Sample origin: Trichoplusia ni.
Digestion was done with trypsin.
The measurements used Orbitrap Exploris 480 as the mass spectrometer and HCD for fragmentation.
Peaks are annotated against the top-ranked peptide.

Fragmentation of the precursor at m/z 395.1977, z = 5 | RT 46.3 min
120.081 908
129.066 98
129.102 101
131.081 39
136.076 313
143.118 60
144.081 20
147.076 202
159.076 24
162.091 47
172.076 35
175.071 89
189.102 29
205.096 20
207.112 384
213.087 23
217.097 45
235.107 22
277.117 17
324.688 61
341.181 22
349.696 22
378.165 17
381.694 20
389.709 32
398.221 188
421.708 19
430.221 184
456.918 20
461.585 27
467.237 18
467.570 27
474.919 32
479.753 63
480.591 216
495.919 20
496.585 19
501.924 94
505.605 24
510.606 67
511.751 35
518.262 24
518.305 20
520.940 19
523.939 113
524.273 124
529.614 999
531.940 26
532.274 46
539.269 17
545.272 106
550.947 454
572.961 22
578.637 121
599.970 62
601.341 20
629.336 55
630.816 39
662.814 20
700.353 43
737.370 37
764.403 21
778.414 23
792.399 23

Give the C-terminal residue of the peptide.
Phenylalanine, i.e. F.

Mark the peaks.
mz,ion
381.69,y5++
430.22,y6++ +P
511.75,y7++ +Y
662.81,y10++ +SSQ
531.94,y12+++ +LR
550.95,y13+++ +G
599.97,y14+++ +F
175.07,b2+ +SS
501.92,b13+++
349.70,y5-CH4SO++
398.22,y6-CH4SO++
421.71,y6-NH3++
479.75,y7-CH4SO++
630.82,y10-CH4SO++
147.08,a2+
120.08,F immonium
136.08,Y immonium
532.27,y12+++ isotope

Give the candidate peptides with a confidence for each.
{"SSFGLRSSQYPHRM(+15.99)RF": "98%"}

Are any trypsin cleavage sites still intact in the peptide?
The sequence shows 3: after R6, R13 and R15.

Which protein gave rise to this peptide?
Large ribosomal subunit protein eL6 (LOC113503104, A0A7E5WJ27), residues 257 to 272.

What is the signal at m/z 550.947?
The ion y13+++ accounts for m/z 550.947: the last 13 residues (GLRSSQYPHRMRF), charge 3+.